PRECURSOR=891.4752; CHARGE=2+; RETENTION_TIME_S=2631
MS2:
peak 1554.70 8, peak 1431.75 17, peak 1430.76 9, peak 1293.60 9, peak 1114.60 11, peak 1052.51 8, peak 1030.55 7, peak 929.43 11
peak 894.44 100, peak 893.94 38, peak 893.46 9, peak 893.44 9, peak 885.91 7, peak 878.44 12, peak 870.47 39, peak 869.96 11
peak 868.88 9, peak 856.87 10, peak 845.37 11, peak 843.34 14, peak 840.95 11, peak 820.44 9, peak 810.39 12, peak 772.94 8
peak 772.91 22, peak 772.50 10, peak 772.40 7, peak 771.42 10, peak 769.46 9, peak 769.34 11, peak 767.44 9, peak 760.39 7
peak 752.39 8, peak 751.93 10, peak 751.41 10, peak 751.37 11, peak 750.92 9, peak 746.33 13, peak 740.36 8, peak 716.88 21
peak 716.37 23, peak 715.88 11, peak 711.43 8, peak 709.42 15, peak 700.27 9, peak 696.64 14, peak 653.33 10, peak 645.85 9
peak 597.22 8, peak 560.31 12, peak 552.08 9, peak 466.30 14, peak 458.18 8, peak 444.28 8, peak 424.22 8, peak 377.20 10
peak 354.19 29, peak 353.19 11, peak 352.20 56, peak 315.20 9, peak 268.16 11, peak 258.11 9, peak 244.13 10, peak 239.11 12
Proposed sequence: THLPGFVEQAEALKAK(+43.01) - outside chance, 20% / THLPGFVEQAEALK(+43.01)AK - outside chance, 10% / something else - favoured, 70%
The doubt is over which residue is modified.
Measured neutral mass: 1780.936 Da
Explained peaks for the leading candidate: 1030.55 -> y9, 1430.76 -> y13, 715.88 -> y13^2, 840.95 -> y15^2, 239.11 -> b2, 352.20 -> b3, 653.33 -> b6, 244.13 -> y2-NH3, 752.39 -> b14-H2O^2

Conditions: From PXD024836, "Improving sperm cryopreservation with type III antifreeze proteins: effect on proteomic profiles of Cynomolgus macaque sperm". Sample details: organism: Macaca fascicularis; material: sperm. The enzyme used for digestion was trypsin. Instrument for these spectra: timsTOF Pro.